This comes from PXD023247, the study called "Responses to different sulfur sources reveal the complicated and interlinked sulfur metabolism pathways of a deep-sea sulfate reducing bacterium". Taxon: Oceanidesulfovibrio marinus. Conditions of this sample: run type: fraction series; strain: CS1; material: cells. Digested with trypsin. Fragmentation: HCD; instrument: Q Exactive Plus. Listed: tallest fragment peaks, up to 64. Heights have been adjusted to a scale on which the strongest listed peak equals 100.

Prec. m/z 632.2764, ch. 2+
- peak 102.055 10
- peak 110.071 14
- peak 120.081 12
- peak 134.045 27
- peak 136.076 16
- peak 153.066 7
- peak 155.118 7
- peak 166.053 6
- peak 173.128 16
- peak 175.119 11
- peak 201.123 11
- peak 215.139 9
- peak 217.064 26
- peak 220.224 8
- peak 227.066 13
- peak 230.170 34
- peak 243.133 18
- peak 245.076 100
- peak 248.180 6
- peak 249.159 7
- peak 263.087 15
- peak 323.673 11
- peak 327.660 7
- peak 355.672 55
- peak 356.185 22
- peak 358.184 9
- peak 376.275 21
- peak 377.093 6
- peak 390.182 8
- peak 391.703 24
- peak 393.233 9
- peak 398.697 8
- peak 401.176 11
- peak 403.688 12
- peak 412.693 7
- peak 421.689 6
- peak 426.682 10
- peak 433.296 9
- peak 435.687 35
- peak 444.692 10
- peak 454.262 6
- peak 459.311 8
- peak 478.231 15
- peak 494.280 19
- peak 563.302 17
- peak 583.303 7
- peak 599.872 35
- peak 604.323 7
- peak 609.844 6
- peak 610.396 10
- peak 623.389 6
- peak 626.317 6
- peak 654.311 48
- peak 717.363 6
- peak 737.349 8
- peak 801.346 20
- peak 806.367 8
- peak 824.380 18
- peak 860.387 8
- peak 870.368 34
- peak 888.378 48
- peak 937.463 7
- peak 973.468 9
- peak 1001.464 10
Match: [TMT6plex]-YTC[Carbamidomethyl]M[Oxidation]SLED (confidence 99%)
Modifications: a TMT 6/10/11-plex tag on the N-terminus, carbamidomethylation on C3 and oxidation on M4 | Formula: C49[13C]4H83N10[15N]O20S2 | Calculated monoisotopic mass: 1262.5362 Da | Intensity explained: 44% | Bond coverage: 7 of 7 | Measured neutral mass: 1262.538 Da | Residues whose order the peaks leave open: none
Explained peaks:
| m/z | ion |
|---|---|
| 102.055 | immonium E |
| 134.045 | y1 |
| 136.076 | immonium Y |
| 230.170 | whole tag |
| 245.076 | y2-18 |
| 263.087 | y2 |
| 393.233 | b1 |
| 494.280 | b2 |
| 626.317 | a3 |
| 654.311 | b3 |
| 737.349 | b4-64 |
| 801.346 | b4 |
| 824.380 | b5-64 |
| 860.387 | a5 |
| 870.368 | b5-18 |
| 888.378 | b5 |
| 937.463 | b6-64 |
| 973.468 | a6 |
| 1001.464 | b6 |